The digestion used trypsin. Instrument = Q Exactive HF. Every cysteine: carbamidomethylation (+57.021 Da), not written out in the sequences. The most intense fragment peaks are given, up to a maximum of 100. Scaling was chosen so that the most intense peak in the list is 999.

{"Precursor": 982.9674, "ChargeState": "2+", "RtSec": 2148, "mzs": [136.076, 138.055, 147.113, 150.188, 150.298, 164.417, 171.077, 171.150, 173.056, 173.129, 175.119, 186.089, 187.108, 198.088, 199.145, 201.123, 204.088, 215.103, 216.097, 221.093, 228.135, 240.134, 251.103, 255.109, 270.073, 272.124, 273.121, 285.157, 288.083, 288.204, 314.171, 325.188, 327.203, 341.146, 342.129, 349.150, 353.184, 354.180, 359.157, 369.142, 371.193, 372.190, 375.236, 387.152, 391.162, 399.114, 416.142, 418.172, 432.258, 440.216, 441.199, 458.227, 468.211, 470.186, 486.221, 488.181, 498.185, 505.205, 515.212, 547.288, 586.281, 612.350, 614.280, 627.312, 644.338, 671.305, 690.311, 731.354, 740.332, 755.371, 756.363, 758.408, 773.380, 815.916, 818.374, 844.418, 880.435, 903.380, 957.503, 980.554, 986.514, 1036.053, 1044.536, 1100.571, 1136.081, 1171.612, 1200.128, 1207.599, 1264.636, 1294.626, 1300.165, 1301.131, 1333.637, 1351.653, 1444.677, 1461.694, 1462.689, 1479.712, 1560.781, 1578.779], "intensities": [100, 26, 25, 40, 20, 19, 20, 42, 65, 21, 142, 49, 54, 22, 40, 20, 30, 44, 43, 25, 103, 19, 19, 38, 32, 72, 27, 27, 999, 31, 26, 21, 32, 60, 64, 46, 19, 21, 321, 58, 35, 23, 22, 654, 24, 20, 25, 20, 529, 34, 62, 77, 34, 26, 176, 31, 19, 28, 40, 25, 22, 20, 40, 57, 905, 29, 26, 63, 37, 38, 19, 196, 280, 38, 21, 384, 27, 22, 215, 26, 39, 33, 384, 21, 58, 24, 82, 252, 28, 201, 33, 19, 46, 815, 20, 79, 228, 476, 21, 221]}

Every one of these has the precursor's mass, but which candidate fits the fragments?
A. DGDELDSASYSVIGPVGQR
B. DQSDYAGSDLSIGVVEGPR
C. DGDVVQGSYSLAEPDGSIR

The answer is C.

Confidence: 99%
Labelled peaks:
136.076	imm. Y
171.150	int(VV-CO)
173.056	b2
173.129	int(SL-CO)
175.119	y1
186.089	int(QG)
187.108	int(DV-CO)
199.145	int(VV)
201.123	int(SL)
215.103	int(DV)
228.135	int(VQ)
251.103	int(SY)
255.109	int(QGS-H2O)
270.073	b3-H2O
272.124	int(GDV)
273.121	int(QGS)
285.157	int(VQG)
288.083	b3
288.204	y2
314.171	int(DVV)
327.203	int(VVQ)
342.129	int(EPD)
359.157	a4
369.142	b4-H2O
371.193	int(GDVV)
372.190	int(VQGS)
375.236	y3
387.152	b4
432.258	y4
458.227	a5
468.211	b5-H2O
486.221	b5
547.288	y5
586.281	a6
614.280	b6
627.312	y6-NH3
644.338	y6
671.305	b7
731.354	y14-H2O 2+
755.371	y7-H2O
773.380	y7
844.418	y8
903.380	b9-H2O
957.503	y9
1044.536	y10
1207.599	y11
1294.626	y12
1333.637	y13-H2O
1351.653	y13
1461.694	y14-H2O
1462.689	y14-NH3
1479.712	y14
1560.781	y15-H2O
1578.779	y15